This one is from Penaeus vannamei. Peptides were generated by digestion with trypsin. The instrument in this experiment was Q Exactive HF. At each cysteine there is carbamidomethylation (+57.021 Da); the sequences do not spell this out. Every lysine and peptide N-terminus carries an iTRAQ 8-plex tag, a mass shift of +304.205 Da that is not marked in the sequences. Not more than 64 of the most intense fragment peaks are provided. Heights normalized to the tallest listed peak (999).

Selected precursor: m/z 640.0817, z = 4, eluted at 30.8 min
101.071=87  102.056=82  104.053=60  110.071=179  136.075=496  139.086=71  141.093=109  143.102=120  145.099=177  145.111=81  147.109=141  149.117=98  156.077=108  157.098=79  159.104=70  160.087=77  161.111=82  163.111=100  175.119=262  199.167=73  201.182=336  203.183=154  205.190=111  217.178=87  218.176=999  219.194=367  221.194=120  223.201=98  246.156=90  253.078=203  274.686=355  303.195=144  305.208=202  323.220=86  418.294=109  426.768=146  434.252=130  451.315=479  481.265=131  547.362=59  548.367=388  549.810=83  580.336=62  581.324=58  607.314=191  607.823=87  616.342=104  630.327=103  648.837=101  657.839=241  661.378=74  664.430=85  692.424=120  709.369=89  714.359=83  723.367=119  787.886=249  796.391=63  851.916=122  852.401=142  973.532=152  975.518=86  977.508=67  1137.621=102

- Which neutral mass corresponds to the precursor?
  Multiplying (m/z − 1.00728) by 4 gives a neutral mass of 2556.298 Da.

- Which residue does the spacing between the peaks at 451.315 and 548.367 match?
  Between the peaks lies a gap of 97.052, matching proline (P), for which the residue mass is 97.053.

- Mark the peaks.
  451.315 y1; 548.367 y2; 274.686 y2²⁺; 692.424 y4; 426.768 b2²⁺; 549.810 b4²⁺; 607.314 b5²⁺; 657.839 b6²⁺; 723.367 b7²⁺; 787.886 b8²⁺; 851.916 b9²⁺; 648.837 b6-H2O²⁺; 714.359 b7-H2O²⁺; 101.071 immonium Q; 102.056 immonium E; 104.053 immonium M; 136.075 immonium Y; 305.208 tag ion

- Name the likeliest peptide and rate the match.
  KN(deam)MDDTMEQYGSPK
Estimated probability: 0.99